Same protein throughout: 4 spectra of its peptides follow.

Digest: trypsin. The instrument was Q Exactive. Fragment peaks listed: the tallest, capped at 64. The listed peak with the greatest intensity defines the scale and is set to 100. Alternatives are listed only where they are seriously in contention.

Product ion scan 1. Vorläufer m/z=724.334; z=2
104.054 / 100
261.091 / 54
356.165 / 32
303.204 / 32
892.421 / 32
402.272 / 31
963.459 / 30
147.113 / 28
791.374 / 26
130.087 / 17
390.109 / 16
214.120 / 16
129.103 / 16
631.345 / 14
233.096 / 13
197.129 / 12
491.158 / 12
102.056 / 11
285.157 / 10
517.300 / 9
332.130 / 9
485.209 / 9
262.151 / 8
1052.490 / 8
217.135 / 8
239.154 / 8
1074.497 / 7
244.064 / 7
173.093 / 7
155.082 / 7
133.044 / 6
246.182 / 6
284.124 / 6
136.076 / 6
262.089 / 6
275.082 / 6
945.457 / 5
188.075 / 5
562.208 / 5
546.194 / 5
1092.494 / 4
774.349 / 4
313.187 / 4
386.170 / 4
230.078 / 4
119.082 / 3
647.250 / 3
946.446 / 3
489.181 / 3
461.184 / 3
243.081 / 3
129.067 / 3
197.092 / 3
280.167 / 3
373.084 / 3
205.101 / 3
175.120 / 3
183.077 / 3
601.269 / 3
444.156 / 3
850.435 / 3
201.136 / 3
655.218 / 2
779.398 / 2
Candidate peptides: {"(-17.03)-QIMEATC(+57.02)NDVGVK": 0.99}
Fragment ions:
  102.056 immonium E
  104.054 immonium M
  129.103 y1-H2O
  130.087 y1-NH3
  133.044 immonium C(cam)
  147.113 y1
  155.082 int AT-H2O
  173.093 int AT
  197.129 a2
  230.078 int ND
  233.096 int ME-CO
  243.081 int ME-H2O
  246.182 y2
  261.091 int ME
  275.082 int C(+57.02)N
  303.204 y3
  332.130 int MEA
  356.165 b3
  386.170 int NDVG
  390.109 int C(+57.02)ND
  402.272 y4
  485.209 b4
  489.181 int C(+57.02)NDV
  491.158 int TC(+57.02)ND
  517.300 y5
  631.345 y6
  774.349 y7-NH3
  791.374 y7
  892.421 y8
  945.457 y9-H2O
  963.459 y9
  1074.497 y10-H2O
  1092.494 y10

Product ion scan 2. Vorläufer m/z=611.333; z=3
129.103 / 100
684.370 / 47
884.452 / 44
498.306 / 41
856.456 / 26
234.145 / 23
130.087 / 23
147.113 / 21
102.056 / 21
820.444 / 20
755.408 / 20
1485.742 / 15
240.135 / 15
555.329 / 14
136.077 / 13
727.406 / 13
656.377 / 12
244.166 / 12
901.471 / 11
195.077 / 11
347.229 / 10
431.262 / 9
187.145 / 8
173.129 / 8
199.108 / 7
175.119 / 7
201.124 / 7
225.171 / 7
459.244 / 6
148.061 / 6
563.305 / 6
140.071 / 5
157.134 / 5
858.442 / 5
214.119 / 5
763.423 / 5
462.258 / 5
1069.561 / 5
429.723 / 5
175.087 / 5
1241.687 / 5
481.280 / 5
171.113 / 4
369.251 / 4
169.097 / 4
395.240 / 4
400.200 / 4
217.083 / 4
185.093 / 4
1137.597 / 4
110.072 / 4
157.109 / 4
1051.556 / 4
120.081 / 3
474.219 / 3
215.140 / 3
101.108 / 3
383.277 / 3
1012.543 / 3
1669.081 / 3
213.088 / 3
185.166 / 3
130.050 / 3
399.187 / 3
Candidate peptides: {"RIIDGEAEKGSLTDLSK": 0.99}
Fragment ions:
  101.108 immonium K
  102.056 immonium E
  129.103 y1-H2O
  130.087 y1-NH3
  147.113 y1
  173.129 int SL-CO
  187.145 int LT-CO
  201.124 int SL
  215.140 int LT
  217.083 int TD
  234.145 y2
  347.229 y3
  383.277 b3
  462.258 y4
  481.280 b4-NH3
  498.306 b4
  555.329 b5
  563.305 y5
  656.377 a6
  684.370 b6
  755.408 b7
  763.423 y7
  820.444 y8
  856.456 a8
  884.452 b8
  1012.543 b9
  1051.556 b10-H2O
  1069.561 b10

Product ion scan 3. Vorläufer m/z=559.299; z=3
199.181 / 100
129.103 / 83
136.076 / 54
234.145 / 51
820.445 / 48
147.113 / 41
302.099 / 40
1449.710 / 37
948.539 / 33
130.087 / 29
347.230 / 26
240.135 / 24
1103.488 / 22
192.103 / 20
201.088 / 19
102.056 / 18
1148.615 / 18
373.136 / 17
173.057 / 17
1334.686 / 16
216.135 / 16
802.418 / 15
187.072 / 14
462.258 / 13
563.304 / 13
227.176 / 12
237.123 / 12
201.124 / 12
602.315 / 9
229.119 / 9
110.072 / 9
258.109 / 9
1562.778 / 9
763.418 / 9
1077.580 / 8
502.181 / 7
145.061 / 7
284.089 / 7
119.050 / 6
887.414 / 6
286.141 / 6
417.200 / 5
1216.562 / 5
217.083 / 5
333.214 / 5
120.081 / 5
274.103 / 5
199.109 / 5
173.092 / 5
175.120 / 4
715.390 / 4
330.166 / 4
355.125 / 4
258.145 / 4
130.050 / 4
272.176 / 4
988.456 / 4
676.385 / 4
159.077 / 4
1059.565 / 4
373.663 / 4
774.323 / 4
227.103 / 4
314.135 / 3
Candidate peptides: {"IIDGEAEKGSLTDLSK": 0.99}
Fragment ions:
  102.056 immonium E
  129.103 y1-H2O
  130.087 y1-NH3
  145.061 int GS
  147.113 y1
  159.077 int GE-CO
  173.057 int DG
  173.092 int EA-CO
  187.072 int GE
  199.181 a2
  201.088 int EA
  201.124 int SL
  216.135 y2-H2O
  217.083 int TD
  227.176 b2
  229.119 int ID
  234.145 y2
  240.135 int EK-H2O
  258.109 int GEA
  258.145 int EK
  284.089 int DGE-H2O
  286.141 int IDG
  302.099 int DGE
  330.166 int LTD
  347.230 y3
  373.136 int DGEA
  417.200 int SLTD
  462.258 y4
  563.304 y5
  676.385 y6
  763.418 y7
  820.445 y8
  948.539 y9
  1059.565 y10-H2O
  1077.580 y10
  1148.615 y11
  1334.686 y13
  1449.710 y14

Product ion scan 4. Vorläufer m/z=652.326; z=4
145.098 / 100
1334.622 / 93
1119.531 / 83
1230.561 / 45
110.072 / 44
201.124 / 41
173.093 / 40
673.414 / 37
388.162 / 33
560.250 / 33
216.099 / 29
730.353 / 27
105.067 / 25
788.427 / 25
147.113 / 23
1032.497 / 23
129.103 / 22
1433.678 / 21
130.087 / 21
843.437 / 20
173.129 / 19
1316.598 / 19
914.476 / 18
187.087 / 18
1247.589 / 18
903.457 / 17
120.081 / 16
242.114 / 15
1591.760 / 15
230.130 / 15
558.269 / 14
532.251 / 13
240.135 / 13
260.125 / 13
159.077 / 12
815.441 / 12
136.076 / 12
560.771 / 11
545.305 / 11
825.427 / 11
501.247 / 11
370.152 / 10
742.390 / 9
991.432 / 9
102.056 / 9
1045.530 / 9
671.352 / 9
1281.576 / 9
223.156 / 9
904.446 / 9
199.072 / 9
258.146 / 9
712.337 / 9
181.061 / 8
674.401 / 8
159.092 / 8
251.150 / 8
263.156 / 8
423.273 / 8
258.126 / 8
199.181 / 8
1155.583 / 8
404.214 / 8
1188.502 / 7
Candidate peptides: {"TASYHIGIATGTVSQSEDDLRGAEK": 0.99}
Fragment ions:
  102.056 immonium E
  110.072 immonium H
  129.103 y1-H2O
  130.087 y1-NH3
  136.076 immonium Y
  145.098 a2
  147.113 y1
  159.077 int AS
  173.093 b2
  173.129 int TV-CO
  201.124 int TV
  216.099 int SQ
  223.156 int HI-CO
  242.114 b3-H2O
  251.150 int HI
  258.146 y2-H2O
  260.125 b3
  370.152 int SYH-H2O
  388.162 int SYH
  404.214 y4
  501.247 int SYHI
  532.251 a5
  560.250 b5
  671.352 b14-H2O 2+
  712.337 b7-H2O
  730.353 b7
  788.427 y7
  815.441 a8
  825.427 b8-H2O
  843.437 b8
  903.457 y8
  914.476 b9
  1032.497 y9
  1119.531 y10
  1155.583 b12-H2O
  1247.589 y11
  1334.622 y12
  1433.678 y13
  1591.760 y15

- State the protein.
  DUF3798 domain-containing protein (HMPREF9195_00036, A0AA87NW78, Treponema medium).

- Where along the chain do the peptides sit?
  TASYHIGIATGTVSQSEDDLRGAEK (43-67), QIMEATCNDVGVK (200-212), RIIDGEAEKGSLTDLSK (341-357), IIDGEAEKGSLTDLSK (342-357).

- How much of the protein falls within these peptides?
  Sequence coverage: 55/418 residues, 13%.